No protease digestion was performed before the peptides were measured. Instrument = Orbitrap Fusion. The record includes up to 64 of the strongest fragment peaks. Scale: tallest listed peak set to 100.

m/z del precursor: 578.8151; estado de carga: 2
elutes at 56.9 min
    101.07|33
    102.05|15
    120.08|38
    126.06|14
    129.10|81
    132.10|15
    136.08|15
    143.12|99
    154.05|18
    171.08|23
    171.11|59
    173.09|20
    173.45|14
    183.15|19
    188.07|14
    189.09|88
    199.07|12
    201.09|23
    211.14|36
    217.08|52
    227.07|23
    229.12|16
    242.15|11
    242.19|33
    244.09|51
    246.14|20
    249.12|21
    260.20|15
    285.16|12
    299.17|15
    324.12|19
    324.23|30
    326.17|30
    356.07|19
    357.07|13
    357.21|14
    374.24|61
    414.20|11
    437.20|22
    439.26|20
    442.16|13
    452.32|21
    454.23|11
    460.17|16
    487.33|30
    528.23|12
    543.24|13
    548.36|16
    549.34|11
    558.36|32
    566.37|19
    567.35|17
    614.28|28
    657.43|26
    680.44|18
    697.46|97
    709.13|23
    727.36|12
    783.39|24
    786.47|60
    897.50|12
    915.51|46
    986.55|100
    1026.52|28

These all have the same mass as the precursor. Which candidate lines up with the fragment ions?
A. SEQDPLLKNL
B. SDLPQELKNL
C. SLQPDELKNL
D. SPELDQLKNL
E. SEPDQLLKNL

SEQDPLLKNL, listed as A. Compare the matched b and y ions: 8 for A, 5 for B, 5 for C, 5 for D and 6 for E.

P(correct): 0.99
Peaks accounted for:
| m/z | ion |
|---|---|
| 101.07 | immonium Q |
| 102.05 | immonium E |
| 132.10 | y1 |
| 189.09 | a2 |
| 199.07 | b2-18 |
| 217.08 | b2 |
| 229.12 | y2-17 |
| 246.14 | y2 |
| 324.23 | int. PLL |
| 326.17 | int. DPL |
| 357.21 | y3-17 |
| 374.24 | y3 |
| 439.26 | int. DPLL |
| 442.16 | b4-18 |
| 452.32 | int. PLLK |
| 454.23 | int. QDPL |
| 460.17 | b4 |
| 487.33 | y4 |
| 566.37 | int. PLLKN |
| 680.44 | y6-17 |
| 697.46 | y6 |
| 783.39 | b7 |
Apparently also in the isolation window: AVAEEVNAILK, 2+, precursor 578.83. Ions: b2 171.11, b3 242.15, y2 260.20, y5 558.36, y6 657.43, y7 786.47, y8 915.51, y9 986.55